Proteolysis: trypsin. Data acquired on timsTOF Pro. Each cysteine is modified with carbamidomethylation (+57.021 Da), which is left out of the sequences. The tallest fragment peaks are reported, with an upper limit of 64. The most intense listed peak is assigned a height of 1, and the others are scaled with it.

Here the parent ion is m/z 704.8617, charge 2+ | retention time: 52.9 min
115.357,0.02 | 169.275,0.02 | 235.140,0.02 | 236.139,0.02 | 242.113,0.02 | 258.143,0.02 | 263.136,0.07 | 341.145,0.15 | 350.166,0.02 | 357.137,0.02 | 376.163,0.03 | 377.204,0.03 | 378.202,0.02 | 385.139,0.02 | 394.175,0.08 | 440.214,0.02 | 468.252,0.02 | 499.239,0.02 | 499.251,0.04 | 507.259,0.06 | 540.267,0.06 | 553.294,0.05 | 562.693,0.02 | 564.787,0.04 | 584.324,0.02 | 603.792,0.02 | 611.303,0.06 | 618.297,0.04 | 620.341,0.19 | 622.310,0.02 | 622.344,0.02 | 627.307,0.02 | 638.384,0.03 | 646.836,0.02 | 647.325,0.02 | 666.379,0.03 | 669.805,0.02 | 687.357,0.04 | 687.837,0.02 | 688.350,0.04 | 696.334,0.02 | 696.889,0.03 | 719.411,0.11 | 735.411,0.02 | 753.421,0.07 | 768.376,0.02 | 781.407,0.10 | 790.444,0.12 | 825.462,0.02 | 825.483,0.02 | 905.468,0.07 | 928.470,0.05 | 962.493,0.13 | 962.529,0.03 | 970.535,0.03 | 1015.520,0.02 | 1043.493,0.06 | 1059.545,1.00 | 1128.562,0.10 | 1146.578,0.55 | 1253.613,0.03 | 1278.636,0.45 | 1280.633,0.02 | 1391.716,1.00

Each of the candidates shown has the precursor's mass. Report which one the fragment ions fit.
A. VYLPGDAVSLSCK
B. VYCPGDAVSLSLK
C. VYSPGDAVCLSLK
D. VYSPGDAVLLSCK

D
Compare the matched b and y ions: 5 for A, 2 for B, 9 for C and 11 for D.

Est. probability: 0.99
Fragment annotation: a2 (235.140), SPG internal (242.113), b2 (263.136), PGDA internal (341.145), b3 (350.166), SPGD internal (357.137), y3-H2O (376.163), y3 (394.175), PGDAV internal (440.214), y4 (507.259), PGDAVL internal (553.294), y11-H2O++ (564.787), y5 (620.341), precursor-NH3++ (696.334), y6 (719.411), y7 (790.444), y8 (905.468), y9 (962.493), y10 (1059.545), y11-H2O (1128.562), y11 (1146.578)